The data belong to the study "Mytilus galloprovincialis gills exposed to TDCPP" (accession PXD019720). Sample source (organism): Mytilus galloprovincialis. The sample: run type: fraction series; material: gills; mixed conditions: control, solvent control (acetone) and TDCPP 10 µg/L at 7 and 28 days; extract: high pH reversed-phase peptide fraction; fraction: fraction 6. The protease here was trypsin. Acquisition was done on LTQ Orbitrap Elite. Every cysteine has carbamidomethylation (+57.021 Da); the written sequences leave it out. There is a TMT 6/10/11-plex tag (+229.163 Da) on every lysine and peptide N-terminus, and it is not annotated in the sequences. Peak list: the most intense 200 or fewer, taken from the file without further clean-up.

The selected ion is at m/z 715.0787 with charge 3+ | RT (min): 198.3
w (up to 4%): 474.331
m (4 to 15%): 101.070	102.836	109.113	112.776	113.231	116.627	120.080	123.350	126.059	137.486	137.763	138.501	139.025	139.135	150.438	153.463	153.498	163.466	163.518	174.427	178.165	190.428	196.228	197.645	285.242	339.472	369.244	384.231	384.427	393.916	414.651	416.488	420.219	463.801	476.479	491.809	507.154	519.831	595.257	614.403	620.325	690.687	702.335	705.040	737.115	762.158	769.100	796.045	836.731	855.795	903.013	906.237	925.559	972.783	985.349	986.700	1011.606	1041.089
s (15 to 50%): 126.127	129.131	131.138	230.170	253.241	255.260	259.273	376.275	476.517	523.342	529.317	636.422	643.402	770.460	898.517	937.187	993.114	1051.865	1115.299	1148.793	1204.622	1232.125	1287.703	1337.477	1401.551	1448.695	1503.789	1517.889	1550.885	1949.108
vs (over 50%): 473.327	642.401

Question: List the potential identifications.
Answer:
  DALIQQLVSMENVPK 0.99

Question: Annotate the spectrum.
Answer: {"101.070": "imm(Q)", "126.127": "reporter", "129.131": "reporter", "131.138": "reporter", "230.170": "tag ion", "376.275": "y1", "473.327": "y2", "474.331": "y2 13C", "529.317": "b3", "614.403": "a4", "642.401": "b4", "643.402": "b4 13C", "770.460": "b5", "898.517": "b6", "1011.606": "b7"}